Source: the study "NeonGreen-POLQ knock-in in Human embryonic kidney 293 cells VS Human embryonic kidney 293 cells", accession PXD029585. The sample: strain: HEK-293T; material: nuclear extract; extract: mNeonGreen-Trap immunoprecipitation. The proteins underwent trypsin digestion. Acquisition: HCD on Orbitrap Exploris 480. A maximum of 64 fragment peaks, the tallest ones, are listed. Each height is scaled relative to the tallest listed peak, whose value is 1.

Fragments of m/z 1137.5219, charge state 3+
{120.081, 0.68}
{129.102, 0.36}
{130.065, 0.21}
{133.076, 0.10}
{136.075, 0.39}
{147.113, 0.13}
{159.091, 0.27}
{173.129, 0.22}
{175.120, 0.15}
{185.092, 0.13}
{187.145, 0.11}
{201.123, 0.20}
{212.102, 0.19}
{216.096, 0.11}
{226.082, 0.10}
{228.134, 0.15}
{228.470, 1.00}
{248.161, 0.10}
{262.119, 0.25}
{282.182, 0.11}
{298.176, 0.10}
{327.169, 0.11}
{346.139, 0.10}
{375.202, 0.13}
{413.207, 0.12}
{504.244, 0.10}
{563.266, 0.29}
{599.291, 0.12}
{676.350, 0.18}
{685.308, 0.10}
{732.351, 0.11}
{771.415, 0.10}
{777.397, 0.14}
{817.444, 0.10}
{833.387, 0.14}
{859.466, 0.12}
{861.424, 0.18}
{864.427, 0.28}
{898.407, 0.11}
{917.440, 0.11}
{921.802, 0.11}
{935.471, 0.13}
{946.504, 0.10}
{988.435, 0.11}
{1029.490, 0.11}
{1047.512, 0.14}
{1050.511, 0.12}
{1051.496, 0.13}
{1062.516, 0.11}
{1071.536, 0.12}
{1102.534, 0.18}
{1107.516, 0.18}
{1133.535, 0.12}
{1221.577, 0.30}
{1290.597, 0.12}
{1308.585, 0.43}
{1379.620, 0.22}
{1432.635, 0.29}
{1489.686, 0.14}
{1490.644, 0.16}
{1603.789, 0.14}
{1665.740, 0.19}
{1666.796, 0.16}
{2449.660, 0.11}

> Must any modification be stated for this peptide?
No, none.

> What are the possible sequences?
FNLEEVLQEWEAEQGTQASNGDASTLGEETK
Conf.: high, 99%

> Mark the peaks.
immonium F = 120.081, y1-18 = 129.102, y1 = 147.113, immonium W = 159.091, int. NL = 228.134, y2 = 248.161, b2 = 262.119, b3 = 375.202, b4 = 504.244, y5 = 563.266, y6 = 676.350, b6 = 732.351, y7 = 777.397, y17^2+ = 833.387, y8 = 864.427, y9-18 = 917.440, y9 = 935.471, y20-18^2+ = 988.435, y10 = 1050.511, b9 = 1102.534, y11 = 1107.516, y12 = 1221.577, y13-18 = 1290.597, y13 = 1308.585, y14 = 1379.620, y15-18 = 1489.686, y15-17 = 1490.644, y17 = 1665.740

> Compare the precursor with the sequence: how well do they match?
The computed m/z is 1137.5217; the error is therefore +0.1 ppm.

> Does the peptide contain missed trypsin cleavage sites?
None were missed.